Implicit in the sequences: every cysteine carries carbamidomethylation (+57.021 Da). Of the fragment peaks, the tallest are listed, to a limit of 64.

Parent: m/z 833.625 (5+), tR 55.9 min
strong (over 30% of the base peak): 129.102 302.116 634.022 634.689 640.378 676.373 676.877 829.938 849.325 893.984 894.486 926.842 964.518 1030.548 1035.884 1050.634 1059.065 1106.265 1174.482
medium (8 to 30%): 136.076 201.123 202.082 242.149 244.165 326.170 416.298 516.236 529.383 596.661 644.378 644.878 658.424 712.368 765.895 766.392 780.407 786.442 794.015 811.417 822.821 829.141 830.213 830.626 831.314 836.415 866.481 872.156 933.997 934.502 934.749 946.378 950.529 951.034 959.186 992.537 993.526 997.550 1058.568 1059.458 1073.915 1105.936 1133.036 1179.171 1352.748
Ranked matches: {"GGSDDSSKDPIDVNYEKLKTDIKVVDRDSEEAEIIRK": "strong, 90%"}
Modifications: none
Matched intensity: 54%
Source protein: Poly [ADP-ribose] polymerase 1 (PARP1, P09874)
Residues: 780-816
Organism: Homo sapiens
Stretches of unproven order: G1-S3, D4-D9, N14-Y15, L18-K19, T20-D21, V25-A32, I35-K37
Matched peaks: 129.102: y1-H2O; 136.076: Imm-Y; 202.082: b3; 326.170: int DPI; 416.298: y3; 529.383: y4; 634.022: y16+++; 658.424: y5; 780.407: y13++; 786.442: y20+++; 829.141: y21+++; 829.938: y14++; 830.213: precursor-NH3^5; 831.314: b9-H2O; 849.325: b9; 872.156: y22+++; 893.984: y15++; 894.486: y15++ 13C; 946.378: b10; 950.529: y16++; 951.034: y16++ 13C; 964.518: y24+++; 997.550: y25+++; 1035.884: y26+++; 1058.568: y18++; 1059.065: y18++ 13C; 1059.458: b11; 1105.936: y28+++; 1106.265: y28+++ 13C; 1133.036: b21++; 1174.482: b12; 1179.171: y20++

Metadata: The sample under study is from Homo sapiens. Conditions of this sample: clinical group: histologically normal; time: fetal; material: ovary; extract: basic reversed-phase peptide fractionation; method: basic reversed-phase fractionation, LTQ Orbitrap Elite; fraction: 03. Peptides were produced with trypsin as the protease. Fragmentation was carried out by HCD.